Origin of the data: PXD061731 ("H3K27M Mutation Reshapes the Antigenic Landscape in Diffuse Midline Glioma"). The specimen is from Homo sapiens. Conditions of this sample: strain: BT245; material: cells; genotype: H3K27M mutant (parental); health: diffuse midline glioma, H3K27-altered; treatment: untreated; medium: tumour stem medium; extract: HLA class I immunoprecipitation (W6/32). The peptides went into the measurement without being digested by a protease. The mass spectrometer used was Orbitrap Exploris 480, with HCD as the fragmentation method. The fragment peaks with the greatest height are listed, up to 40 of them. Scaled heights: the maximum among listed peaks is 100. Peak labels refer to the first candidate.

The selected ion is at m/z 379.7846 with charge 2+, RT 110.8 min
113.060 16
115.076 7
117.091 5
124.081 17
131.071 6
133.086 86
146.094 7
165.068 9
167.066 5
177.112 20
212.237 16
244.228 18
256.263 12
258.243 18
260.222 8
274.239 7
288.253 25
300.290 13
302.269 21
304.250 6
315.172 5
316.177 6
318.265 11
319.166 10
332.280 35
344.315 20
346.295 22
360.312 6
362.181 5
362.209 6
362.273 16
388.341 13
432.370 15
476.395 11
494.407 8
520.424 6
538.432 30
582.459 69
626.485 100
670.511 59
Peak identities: none
Best match: unassigned
Observed mass: 757.555 Da